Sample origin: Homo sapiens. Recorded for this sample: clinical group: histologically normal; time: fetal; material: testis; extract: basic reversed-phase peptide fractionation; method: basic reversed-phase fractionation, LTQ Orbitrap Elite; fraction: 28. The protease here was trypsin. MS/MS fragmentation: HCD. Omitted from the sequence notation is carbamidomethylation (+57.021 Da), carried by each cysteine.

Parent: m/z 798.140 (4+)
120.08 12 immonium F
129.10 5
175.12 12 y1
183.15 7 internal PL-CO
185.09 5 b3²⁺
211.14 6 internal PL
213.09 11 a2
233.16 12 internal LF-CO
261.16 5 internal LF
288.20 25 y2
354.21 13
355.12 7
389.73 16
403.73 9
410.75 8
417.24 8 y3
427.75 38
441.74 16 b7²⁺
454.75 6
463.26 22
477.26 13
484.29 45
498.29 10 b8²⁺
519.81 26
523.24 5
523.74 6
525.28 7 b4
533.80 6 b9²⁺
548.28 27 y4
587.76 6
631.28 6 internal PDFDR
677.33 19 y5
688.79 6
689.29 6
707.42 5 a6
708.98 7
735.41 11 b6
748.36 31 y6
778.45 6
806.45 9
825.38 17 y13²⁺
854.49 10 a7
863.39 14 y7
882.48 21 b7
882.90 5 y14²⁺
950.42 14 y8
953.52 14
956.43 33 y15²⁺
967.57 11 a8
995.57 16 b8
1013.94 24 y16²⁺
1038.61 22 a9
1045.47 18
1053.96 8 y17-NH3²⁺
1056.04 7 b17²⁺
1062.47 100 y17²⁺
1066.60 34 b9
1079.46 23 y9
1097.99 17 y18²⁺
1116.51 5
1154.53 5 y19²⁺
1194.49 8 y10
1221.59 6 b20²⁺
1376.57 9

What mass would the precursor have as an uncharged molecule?
3188.531 Da; that is (m/z − 1.00728) times 4.

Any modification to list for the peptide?
Yes, it bears cyclisation to pyroglutamate on the N-terminus.

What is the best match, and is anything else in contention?
[Gln->pyro-Glu]-QEKRPLFLAPDFDRWLDESDAEMELR
Match confidence: very strong

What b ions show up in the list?
b3, b4, b6, b7, b8, b9, b17 and b20.

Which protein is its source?
Very-long-chain (3R)-3-hydroxyacyl-CoA dehydratase 3 (HACD3, Q9P035), residues 96 to 121.

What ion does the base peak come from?
The ion at m/z 1062.47 is y17²⁺, corresponding to the last 17 residues (PDFDRWLDESDAEMELR), charge 2+.

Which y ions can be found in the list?
y1, y2, y3, y4, y5, y6, y7, y8, y9, y10, y13, y14, y15, y16, y17, y18 and y19.